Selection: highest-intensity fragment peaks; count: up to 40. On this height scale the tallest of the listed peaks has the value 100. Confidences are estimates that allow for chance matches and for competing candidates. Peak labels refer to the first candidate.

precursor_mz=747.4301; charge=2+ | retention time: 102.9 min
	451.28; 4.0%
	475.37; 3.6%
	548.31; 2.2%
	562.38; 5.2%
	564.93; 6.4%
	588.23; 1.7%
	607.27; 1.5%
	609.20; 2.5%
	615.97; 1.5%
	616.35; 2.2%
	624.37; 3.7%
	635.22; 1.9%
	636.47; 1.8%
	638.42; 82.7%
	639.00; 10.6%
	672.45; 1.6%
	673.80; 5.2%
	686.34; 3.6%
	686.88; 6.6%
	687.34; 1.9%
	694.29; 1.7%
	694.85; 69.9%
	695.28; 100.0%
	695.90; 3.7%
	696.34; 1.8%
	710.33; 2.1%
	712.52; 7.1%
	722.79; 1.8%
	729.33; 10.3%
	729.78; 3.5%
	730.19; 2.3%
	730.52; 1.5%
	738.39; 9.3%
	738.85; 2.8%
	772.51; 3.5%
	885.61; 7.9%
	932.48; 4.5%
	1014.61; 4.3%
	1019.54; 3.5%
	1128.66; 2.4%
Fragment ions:
m/z 609.20: y5
m/z 932.48: y8
m/z 1019.54: y9
m/z 475.37: b2
m/z 562.38: b3
m/z 772.51: b5
m/z 885.61: b6
m/z 1014.61: b7
m/z 1128.66: b8
m/z 738.39: prec-H2O++
Proposed peptide: [TMTpro]-AVSPLIENFLS
How sure: probable, 90%
Molecular formula: C63[13C]7H113N13[15N]2O20
Theoretical neutral mass: 1492.8462 Da
Mass error: -0.4 ppm
Matched intensity: 12%
Backbone bonds with an ion: 6 of 10
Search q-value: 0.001
Protein match: Small ribosomal subunit protein bS6 (rpsF, A0ABY3WY54)
Protein positions: 18-28
Cleavage: one end was not made by the enzyme
Residues whose order the peaks leave open: A1-V2, P4-L5, F9-S11

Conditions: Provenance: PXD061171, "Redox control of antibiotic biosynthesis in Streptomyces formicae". This sample is of Streptomyces formicae origin. Recorded for this sample: material: whole-cell biomass; medium: SFM agar; time: 5 days growth. The digest was prepared with trypsin. Data were collected with CID fragmentation on Orbitrap Eclipse. Expect fragment mass errors of up to 0.5 m/z.